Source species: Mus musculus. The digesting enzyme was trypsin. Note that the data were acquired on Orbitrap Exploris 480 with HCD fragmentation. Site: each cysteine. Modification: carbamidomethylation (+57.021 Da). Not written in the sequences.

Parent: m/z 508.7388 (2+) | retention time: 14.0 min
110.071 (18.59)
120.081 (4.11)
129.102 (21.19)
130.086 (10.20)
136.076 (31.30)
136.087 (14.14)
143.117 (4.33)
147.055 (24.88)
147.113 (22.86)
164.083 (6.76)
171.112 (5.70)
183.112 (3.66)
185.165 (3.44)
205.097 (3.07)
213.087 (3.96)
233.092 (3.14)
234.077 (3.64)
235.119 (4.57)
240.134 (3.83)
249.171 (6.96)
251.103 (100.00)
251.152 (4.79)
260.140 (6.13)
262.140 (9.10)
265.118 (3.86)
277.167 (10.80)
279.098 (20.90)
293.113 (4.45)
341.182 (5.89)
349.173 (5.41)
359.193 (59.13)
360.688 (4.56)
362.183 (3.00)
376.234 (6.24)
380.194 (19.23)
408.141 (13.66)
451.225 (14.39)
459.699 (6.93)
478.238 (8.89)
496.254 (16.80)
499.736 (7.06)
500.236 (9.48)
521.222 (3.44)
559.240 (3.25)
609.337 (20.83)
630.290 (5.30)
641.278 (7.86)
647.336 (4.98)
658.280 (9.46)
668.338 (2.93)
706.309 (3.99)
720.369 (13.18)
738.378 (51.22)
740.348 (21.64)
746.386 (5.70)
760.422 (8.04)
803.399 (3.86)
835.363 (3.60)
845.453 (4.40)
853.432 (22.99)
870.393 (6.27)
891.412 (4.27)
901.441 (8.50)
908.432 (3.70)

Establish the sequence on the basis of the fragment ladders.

The precursor is at m/z 508.7388, its charge is 2+, and its neutral mass is 1015.463 Da.

y fragments, read from the C-terminus, starting with one water and one proton (19.018):
y1 147.113: +128.095 = K
y2 262.140: +115.027 = D
y3 359.193: +97.053 = P
y4 496.254: +137.061 = H
y5 609.337: +113.083 = L/I
y6 738.378: +129.041 = E
y7 901.441: +163.063 = Y
From the end of the y ladder to the whole peptide (MH+): 115.03 = a gap consistent with D

b ladder, starting at 1.007 for a proton, read from the N-terminus:
b2 279.098: +278.091 = a gap that fits D + Y, or F + M, or M + M(+15.99) (order open)
b3 408.141: +129.043 = E
b4 521.222: +113.081 = L/I
b5 658.280: +137.058 = H
Step from the last b ion to MH+ less water: 340.18 = a gap (residues unknown)

Putting the steps together: {115.03}YELHPDK. This is not a full sequence. I and L are not distinguished.

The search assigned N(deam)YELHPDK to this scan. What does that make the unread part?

N(deam) accounts for the 115.03 gap (calc. 115.027).
Whole peptide: calculated 1015.461 Da, measured 1015.463.

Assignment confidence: confident
Interpreted peaks: 251.103 is a2, 359.193 is y3, 738.378 is y6, 136.076 is imm. Y, 147.113 is y1, 129.102 is y1-H2O, 279.098 is b2, 609.337 is y5, 380.194 is int ELH, 110.071 is imm. H, 496.254 is y4, 451.225 is y7(2+), 408.141 is b3, 720.369 is y6-H2O, 130.086 is y1-NH3, 658.280 is b5, 262.140 is y2, 478.238 is y4-H2O, 901.441 is y7, 499.736 is p-H2O(2+), 341.182 is y3-H2O, 630.290 is a5, 251.152 is int LH, 235.119 is int HP, 360.688 is y6-H2O(2+), 293.113 is int YE, 213.087 is int PD, 265.118 is int YE-CO, 521.222 is b4, 362.183 is int ELH-H2O